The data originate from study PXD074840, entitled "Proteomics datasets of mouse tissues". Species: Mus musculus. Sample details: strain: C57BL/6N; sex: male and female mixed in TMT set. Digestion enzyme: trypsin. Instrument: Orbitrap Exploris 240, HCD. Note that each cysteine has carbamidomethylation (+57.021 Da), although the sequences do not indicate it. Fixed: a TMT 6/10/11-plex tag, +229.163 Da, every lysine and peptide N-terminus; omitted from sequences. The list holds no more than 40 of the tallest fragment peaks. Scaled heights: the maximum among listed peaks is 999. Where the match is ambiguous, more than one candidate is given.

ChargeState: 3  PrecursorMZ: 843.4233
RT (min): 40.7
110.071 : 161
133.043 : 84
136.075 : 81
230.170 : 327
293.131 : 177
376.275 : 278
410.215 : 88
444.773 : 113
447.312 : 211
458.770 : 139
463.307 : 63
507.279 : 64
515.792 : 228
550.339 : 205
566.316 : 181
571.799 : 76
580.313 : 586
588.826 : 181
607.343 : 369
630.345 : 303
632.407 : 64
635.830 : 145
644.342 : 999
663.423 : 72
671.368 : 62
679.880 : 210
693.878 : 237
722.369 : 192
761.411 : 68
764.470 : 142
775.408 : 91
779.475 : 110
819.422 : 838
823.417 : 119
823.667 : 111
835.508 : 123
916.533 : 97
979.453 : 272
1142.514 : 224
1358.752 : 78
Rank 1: RFVFHNEQVYCPDCAK - almost certain, 99%
Calculated mass: 2527.2506 Da; Explained intensity: 73%; Backbone bonds with an ion: 13 of 15; Protein: Four and a half LIM domains protein 1 (Fhl1, P97447); Protein positions: 263-278; Protein's organism: Mus musculus; Residues the ladder does not order: R1-V3
Ions assigned: 376.275 is y1+; 447.312 is y2+; 607.343 is y3+; 722.369 is y4+; 819.422 is y5+; 410.215 is y5++; 979.453 is y6+; 1142.514 is y7+; 632.407 is b3+; 779.475 is b4+; 916.533 is b5+; 458.770 is b5++; 515.792 is b6++; 580.313 is b7++; 644.342 is b8++; 693.878 is b9++; 775.408 is b10++; 507.279 is b6-NH3++; 571.799 is b7-NH3++; 635.830 is b8-NH3++; 110.071 is immonium H; 133.043 is immonium C(cam); 136.075 is immonium Y; 230.170 is cleaved tag